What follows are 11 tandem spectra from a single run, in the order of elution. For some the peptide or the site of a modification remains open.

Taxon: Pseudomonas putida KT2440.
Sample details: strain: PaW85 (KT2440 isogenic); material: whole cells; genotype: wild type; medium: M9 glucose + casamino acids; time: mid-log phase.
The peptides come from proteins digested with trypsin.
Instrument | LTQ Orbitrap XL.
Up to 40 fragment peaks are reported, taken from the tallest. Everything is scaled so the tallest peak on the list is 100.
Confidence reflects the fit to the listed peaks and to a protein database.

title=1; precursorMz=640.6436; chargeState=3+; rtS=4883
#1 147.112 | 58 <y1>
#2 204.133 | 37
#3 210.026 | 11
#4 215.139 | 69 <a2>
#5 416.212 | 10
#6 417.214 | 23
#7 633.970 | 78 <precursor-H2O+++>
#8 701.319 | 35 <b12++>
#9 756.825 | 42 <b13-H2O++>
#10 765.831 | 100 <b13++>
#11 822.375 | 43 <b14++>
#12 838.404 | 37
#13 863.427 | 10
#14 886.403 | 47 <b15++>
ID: EISEDEERRAADEIQK picked at isotope +2
Confidence in the match: more likely than not
Next best: EISEDEERRAADELQK picked at isotope +2 - less likely

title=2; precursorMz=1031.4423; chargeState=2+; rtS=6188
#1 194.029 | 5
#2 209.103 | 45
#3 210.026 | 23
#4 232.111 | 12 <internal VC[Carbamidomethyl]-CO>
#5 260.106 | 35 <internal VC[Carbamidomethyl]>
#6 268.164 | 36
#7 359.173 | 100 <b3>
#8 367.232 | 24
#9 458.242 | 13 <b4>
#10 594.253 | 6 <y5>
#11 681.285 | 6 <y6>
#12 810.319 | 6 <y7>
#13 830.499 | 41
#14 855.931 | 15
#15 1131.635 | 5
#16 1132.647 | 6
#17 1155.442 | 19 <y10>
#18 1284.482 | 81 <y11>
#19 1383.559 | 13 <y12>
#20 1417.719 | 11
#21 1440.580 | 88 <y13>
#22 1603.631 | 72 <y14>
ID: VVC[Carbamidomethyl]VYGVEETDESGC[Carbamidomethyl]TEK picked at isotope +1
Confidence in the match: almost certain

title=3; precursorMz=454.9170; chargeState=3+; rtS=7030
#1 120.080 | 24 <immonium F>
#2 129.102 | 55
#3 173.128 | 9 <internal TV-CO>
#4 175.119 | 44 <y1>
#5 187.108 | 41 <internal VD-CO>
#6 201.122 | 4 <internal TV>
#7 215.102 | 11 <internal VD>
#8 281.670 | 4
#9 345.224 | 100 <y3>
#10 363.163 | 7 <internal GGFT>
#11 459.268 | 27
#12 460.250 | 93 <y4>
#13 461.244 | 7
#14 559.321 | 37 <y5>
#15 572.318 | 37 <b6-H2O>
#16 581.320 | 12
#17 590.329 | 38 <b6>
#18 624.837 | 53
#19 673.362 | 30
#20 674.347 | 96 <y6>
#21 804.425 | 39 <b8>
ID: VKGGFTVDVN[Deamidated]GIR
Confidence in the match: highly likely

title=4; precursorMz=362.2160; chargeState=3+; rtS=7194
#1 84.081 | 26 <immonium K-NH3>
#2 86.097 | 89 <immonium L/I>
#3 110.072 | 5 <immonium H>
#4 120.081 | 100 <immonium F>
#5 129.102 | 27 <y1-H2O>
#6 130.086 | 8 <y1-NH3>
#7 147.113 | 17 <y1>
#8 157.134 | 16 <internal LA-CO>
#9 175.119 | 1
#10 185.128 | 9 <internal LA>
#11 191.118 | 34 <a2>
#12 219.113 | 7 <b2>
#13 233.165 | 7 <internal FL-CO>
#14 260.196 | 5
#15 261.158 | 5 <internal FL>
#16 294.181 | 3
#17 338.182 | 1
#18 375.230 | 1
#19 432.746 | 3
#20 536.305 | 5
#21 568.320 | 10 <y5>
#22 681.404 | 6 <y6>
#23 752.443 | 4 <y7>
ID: AFLALGINHK picked at isotope +1
Confidence in the match: almost certain

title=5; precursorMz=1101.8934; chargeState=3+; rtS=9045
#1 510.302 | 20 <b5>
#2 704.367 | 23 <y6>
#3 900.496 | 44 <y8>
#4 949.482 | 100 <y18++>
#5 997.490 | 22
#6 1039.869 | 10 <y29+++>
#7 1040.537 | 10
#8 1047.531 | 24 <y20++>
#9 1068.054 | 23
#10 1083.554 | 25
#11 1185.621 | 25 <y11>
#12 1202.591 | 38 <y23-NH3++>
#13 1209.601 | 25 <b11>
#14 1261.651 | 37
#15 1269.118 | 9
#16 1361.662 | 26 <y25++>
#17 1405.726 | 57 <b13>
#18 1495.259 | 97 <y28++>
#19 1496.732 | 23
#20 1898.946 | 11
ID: GQKPVAWDQQAPVPAAC[Carbamidomethyl]QGKGDLPVLQQMGK picked at isotope +1
Confidence in the match: highly likely

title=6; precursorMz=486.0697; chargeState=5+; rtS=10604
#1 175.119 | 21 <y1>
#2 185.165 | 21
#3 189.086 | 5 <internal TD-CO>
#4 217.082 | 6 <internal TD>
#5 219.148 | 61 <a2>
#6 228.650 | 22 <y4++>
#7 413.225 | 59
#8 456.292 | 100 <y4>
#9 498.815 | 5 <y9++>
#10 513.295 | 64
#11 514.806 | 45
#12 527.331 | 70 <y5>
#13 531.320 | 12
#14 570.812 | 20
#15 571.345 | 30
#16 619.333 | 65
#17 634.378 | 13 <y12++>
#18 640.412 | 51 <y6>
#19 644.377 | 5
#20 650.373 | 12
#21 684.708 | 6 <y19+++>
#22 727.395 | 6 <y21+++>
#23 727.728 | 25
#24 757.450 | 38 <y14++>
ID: VFGATDGHKFVN[Deamidated]GVLDKLAPALR
Confidence in the match: more likely than not

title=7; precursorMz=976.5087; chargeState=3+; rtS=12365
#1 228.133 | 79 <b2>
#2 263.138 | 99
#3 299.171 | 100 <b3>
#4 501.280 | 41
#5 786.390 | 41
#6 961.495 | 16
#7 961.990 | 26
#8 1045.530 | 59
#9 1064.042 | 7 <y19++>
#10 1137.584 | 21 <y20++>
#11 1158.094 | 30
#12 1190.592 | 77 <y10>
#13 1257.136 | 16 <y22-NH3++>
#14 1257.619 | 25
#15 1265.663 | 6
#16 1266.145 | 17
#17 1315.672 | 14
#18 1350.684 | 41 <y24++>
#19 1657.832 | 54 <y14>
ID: VQAVQQFGGNIKPEQLPVELFEEQ[Deamidated]AK
Confidence in the match: more likely than not

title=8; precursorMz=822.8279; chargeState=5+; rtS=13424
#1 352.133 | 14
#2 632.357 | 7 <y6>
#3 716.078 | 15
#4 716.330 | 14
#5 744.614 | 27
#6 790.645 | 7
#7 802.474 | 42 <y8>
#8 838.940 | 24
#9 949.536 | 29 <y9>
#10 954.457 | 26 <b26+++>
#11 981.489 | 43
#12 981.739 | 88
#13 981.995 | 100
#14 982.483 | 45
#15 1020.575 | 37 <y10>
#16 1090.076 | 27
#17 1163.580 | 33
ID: ALDADVEHMSVERHDEVLAATSHLPHLLAFGLVDSLAK picked at isotope +3
Confidence in the match: less likely
Next best: ELGADVEHMSVERHDEVLAATSHLPHLLAFGLVDSLAK picked at isotope +3 - less likely

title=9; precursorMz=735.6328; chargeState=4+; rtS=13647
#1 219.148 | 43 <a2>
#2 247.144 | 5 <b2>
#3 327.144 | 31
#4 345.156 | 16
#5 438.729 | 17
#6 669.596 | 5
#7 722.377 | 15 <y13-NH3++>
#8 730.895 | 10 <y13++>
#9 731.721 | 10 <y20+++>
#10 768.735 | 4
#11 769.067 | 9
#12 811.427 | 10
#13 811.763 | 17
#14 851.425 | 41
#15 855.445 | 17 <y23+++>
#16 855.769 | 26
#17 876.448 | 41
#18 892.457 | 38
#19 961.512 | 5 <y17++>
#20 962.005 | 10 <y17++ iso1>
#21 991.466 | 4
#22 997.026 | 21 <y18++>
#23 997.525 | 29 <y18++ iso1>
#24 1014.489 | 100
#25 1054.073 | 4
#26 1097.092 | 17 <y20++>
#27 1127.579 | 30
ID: VFQDQQSLADAFKAGELERDFVAVVR picked at isotope +1
Confidence in the match: about even

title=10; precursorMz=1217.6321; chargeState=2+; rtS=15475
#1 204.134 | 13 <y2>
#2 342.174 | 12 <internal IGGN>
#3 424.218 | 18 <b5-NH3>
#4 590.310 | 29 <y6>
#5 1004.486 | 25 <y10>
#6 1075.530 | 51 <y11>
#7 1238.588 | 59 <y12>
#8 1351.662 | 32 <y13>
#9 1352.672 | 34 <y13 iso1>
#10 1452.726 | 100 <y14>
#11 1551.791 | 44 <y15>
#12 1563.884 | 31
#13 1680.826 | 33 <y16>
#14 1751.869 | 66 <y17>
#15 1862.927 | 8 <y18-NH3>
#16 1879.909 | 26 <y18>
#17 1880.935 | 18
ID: VIGGNLQAEVTLYADEGLSADLGK picked at isotope +1
Confidence in the match: highly likely

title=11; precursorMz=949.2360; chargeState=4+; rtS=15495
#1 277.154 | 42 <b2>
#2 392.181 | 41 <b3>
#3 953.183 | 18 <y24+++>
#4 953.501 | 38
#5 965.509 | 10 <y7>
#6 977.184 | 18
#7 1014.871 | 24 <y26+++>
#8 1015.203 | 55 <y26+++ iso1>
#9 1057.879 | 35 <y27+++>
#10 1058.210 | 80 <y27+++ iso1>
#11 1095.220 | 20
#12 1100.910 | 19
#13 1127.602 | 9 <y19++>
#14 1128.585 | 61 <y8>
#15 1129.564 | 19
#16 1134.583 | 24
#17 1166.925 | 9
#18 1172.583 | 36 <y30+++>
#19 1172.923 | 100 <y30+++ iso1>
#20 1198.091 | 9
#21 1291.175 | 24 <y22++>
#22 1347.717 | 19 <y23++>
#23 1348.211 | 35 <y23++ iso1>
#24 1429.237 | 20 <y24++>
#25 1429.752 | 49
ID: LYDTQENAYLDLVSGRIDGILADKYVQYEWLK picked at isotope +2
Confidence in the match: more likely than not
Next best: LYDTQENAYLDLISGRVDGILADKYVQYEWLK picked at isotope +2 - less likely